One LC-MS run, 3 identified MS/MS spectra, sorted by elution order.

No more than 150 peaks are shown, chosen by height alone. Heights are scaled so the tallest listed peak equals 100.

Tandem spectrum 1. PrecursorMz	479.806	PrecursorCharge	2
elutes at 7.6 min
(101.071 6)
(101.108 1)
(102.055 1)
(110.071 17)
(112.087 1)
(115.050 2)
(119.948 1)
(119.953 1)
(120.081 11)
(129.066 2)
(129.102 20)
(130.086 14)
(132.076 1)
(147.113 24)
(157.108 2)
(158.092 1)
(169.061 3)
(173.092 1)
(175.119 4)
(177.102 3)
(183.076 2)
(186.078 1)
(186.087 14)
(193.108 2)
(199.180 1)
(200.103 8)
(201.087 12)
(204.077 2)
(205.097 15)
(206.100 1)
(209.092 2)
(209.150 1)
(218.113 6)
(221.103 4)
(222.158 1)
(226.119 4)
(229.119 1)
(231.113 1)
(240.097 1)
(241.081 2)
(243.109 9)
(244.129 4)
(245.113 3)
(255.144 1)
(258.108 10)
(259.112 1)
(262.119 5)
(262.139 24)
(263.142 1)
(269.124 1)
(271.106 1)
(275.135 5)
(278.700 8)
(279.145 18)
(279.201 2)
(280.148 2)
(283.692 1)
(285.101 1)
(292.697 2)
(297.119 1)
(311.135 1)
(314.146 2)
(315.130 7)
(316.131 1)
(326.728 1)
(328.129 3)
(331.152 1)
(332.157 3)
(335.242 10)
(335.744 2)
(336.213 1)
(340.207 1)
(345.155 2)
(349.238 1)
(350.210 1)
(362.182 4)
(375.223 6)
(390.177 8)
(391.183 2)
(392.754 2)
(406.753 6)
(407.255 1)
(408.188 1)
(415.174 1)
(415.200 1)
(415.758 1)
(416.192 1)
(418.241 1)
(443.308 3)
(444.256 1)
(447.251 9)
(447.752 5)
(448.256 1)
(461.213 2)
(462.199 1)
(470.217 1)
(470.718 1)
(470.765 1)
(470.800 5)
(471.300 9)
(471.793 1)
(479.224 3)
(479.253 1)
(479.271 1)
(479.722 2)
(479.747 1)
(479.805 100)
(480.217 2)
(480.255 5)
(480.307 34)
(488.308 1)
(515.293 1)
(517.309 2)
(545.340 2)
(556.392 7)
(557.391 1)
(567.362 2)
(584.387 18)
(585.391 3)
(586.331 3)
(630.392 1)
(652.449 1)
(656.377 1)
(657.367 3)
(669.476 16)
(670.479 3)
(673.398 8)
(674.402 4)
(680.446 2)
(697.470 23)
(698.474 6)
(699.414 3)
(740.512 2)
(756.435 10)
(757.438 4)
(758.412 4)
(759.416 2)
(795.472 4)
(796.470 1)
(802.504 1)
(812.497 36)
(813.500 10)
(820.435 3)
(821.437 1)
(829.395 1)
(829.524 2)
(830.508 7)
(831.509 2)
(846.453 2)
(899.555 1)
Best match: RKSVLLDK
Estimated probability: 0.99
Calculated mass: 957.5971 Da; Bonds covered: 5 of 7; Source protein: Collagen alpha-3(VI) chain (COL6A3, P12111); Protein positions: 2465-2472
Peak labels: 101.108 (imm(K)); 112.087 (imm(R-NH3)); 129.102 (y1-H2O+); 130.086 (y1-NH3+); 147.113 (y1+); 244.129 (y2-H2O+); 245.113 (y2-NH3+); 262.139 (y2+); 263.142 (y2+ iso1); 283.692 (b5-H2O++); 292.697 (b5++); 349.238 (b6++); 375.223 (y3+); 406.753 (b7++); 407.255 (b7++ iso1); 443.308 (a4+); 470.800 (precursor-H2O++); 471.300 (b4+); 479.805 (precursor++); 480.307 (precursor++ iso1); 488.308 (y4+); 556.392 (a5+); 557.391 (a5+ iso1); 567.362 (b5-NH3+); 584.387 (b5+); 585.391 (b5+ iso1); 669.476 (a6+); 670.479 (a6+ iso1); 680.446 (b6-NH3+); 697.470 (b6+); 698.474 (b6+ iso1); 795.472 (b7-NH3+); 796.470 (b7-NH3+ iso1); 802.504 (y7+); 812.497 (b7+); 813.500 (b7+ iso1)

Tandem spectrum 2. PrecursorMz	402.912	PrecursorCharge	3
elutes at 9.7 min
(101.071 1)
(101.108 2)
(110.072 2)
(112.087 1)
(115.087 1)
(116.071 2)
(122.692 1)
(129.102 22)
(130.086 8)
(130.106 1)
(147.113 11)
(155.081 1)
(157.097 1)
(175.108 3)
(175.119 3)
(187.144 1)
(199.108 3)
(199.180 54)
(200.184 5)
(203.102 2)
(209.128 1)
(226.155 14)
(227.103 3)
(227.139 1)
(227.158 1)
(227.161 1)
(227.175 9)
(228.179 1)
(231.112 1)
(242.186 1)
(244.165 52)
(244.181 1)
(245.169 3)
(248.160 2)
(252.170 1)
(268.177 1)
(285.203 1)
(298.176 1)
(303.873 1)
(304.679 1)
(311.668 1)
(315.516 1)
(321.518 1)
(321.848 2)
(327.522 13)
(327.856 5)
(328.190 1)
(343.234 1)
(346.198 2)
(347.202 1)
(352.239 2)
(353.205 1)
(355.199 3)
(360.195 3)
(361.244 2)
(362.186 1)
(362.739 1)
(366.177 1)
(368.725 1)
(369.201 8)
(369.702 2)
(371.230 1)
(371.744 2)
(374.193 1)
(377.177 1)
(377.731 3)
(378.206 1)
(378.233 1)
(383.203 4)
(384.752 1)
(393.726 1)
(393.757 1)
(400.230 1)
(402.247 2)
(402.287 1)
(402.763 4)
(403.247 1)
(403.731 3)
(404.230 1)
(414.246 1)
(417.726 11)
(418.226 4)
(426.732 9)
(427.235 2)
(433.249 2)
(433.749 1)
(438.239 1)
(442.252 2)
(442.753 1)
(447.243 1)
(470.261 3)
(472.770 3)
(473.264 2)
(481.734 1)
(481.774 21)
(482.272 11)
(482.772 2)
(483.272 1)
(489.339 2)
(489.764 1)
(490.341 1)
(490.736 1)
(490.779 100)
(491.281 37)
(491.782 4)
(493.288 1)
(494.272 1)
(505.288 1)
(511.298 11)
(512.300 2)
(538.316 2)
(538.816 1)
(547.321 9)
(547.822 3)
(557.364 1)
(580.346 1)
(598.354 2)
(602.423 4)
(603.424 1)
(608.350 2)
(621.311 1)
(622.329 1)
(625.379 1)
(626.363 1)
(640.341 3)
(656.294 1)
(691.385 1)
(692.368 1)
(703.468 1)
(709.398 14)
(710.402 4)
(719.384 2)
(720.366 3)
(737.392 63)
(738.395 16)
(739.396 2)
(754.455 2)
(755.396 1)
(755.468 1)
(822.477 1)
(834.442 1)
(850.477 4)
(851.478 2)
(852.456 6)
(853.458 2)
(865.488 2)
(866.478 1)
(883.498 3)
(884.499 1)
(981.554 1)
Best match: LLPERKPEPK
Estimated probability: 0.99
Calculated mass: 1205.7132 Da; Bonds covered: 8 of 9; Source protein: Titin (TTN, Q8WZ42); Protein positions: 11862-11871
Peak labels: 101.108 (imm(K)); 112.087 (imm(R-NH3)); 129.102 (y1-H2O+); 130.086 (y1-NH3+); 130.106 (y1-H2O+ iso1); 147.113 (y1+); 199.108 (internal PE-CO); 199.180 (a2+); 200.184 (a2+ iso1); 226.155 (y2-H2O+); 227.103 (internal PE); 227.139 (y2-NH3+); 227.158 (y2-H2O+ iso1); 227.175 (b2+); 228.179 (b2+ iso1); 244.165 (y2+); 245.169 (y2+ iso1); 285.203 (internal RK); 327.522 (y8+++); 327.856 (y8+++ iso1); 328.190 (y8+++ iso2); 355.199 (y3-H2O+); 368.725 (y6-H2O++); 377.731 (y6++); 378.233 (y6++ iso1); 383.203 (internal PER); 414.246 (internal ERK); 433.249 (y7-H2O++); 433.749 (y7-H2O++ iso1); 442.252 (y7++); 442.753 (y7++ iso1); 470.261 (y4+); 481.774 (y8-H2O++); 482.272 (y8-H2O++ iso1); 482.772 (y8-H2O++ iso2); 483.272 (y8-H2O++ iso3); 490.779 (y8++); 491.281 (y8++ iso1); 491.782 (y8++ iso2); 511.298 (internal PERK); 512.300 (internal PERK iso1); 538.316 (y9-H2O++); 538.816 (y9-H2O++ iso1); 547.321 (y9++); 547.822 (y9++ iso1); 580.346 (y5-H2O+); 598.354 (y5+); 608.350 (internal PERKP); 737.392 (internal PERKPE); 738.395 (internal PERKPE iso1); 739.396 (internal PERKPE iso2); 754.455 (y6+); 865.488 (y7-H2O+); 866.478 (y7-NH3+); 883.498 (y7+); 884.499 (y7+ iso1)

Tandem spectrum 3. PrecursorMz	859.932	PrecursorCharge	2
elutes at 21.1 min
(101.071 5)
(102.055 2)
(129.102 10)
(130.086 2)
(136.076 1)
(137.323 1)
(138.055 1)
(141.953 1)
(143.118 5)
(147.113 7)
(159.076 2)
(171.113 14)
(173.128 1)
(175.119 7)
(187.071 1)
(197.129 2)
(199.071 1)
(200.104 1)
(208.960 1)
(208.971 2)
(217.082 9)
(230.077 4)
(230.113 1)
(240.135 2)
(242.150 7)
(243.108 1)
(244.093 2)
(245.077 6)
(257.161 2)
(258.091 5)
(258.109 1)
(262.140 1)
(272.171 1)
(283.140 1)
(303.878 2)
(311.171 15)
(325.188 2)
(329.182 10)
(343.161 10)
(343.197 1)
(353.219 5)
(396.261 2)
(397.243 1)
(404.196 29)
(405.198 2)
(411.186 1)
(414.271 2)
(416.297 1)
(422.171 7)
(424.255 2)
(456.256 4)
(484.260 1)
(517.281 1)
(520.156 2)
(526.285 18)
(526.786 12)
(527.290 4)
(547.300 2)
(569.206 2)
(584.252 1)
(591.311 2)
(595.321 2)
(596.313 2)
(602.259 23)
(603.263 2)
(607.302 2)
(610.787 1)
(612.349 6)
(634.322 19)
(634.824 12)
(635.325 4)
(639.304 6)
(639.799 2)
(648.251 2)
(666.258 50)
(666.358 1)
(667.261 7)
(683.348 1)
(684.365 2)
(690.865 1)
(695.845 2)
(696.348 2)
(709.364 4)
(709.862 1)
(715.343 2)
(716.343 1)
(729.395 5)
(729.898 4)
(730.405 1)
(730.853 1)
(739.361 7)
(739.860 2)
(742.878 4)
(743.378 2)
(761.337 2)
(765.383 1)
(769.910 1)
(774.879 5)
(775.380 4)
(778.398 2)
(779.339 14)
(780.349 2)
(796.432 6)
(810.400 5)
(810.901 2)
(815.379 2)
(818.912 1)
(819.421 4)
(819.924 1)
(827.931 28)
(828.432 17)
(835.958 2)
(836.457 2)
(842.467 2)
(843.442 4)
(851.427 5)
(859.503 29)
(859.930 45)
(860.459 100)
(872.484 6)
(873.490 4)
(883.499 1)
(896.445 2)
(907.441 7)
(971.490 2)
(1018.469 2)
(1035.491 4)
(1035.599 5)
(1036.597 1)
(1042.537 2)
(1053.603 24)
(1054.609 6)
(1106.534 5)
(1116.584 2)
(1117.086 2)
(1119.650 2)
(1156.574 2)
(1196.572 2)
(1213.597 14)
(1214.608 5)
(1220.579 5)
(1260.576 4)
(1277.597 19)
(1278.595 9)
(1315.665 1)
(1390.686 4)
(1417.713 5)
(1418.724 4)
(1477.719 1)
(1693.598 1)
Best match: VAASIGNAQKLPM(ox)C(cam)DK
Estimated probability: 0.99
Calculated mass: 1717.8491 Da; Bonds covered: 15 of 15; Source protein: PDZ and LIM domain protein 1 (PDLIM1, O00151); Protein positions: 247-262
Peak labels: 101.071 (imm(Q)); 129.102 (y1-H2O+); 130.086 (y1-NH3+); 143.118 (a2+); 147.113 (y1+); 159.076 (internal AS); 171.113 (b2+); 200.104 (internal AQ); 230.113 (internal AAS); 242.150 (b3+); 243.108 (internal GNA); 257.161 (internal QK); 262.140 (y2+); 311.171 (b4-H2O+); 329.182 (b4+); 343.197 (internal AASI); 422.171 (y3+); 424.255 (b5-H2O+); 520.156 (internal PM(ox)C(cam)D); 569.206 (y4+); 595.321 (b7-H2O+); 602.259 (y5-CH4SO+); 603.263 (y5-CH4SO+ iso1); 607.302 (y11-CH4SO++); 610.787 (y10++); 639.304 (y11++); 639.799 (y11++ iso1); 648.251 (y5-H2O+); 666.258 (y5+); 666.358 (b8-H2O+); 667.261 (y5+ iso1); 684.365 (b8+); 695.845 (y12++); 696.348 (y12++ iso1); 715.343 (y6-CH4SO+); 716.343 (y6-CH4SO+ iso1); 730.853 (y13-NH3++); 739.361 (y13++); 739.860 (y13++ iso1); 742.878 (y14-CH4SO++); 743.378 (y14-CH4SO++ iso1); 761.337 (y6-H2O+); 774.879 (y14++); 775.380 (y14++ iso1); 778.398 (y15-CH4SO++); 779.339 (y6+); 780.349 (y6+ iso1); 810.400 (y15++); 810.901 (y15++ iso1); 827.931 (precursor-CH4SO++); 828.432 (precursor-CH4SO++ iso1); 843.442 (y7-CH4SO+); 851.427 (precursor-NH3++); 859.930 (precursor++); 907.441 (y7+); 1018.469 (y8-NH3+); 1035.491 (y8+); 1035.599 (b11-H2O+); 1036.597 (b11-H2O+ iso1); 1042.537 (y9-CH4SO+); 1053.603 (b11+); 1054.609 (b11+ iso1); 1106.534 (y9+); 1156.574 (y10-CH4SO+); 1213.597 (y11-CH4SO+); 1214.608 (y11-CH4SO+ iso1); 1220.579 (y10+); 1260.576 (y11-NH3+); 1277.597 (y11+); 1278.595 (y11+ iso1); 1390.686 (y12+); 1477.719 (y13+)

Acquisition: Organism: Homo sapiens. Deep label-free proteomics of cardiac biopsies taken during mitral valve surgery from patients with mitral valve regurgitation and dilated left atrium but no atrial fibrillation, comparing right atrium, left atrium and left ventricle. These runs cover only right atrial biopsies from three individuals, each pre-fractionated into 12 high-pH fractions. Sample conditions: material: right atrium biopsy; clinical group: mitral valve regurgitation; fraction: 8. The protease used was trypsin. Data were collected with HCD fragmentation on Q Exactive.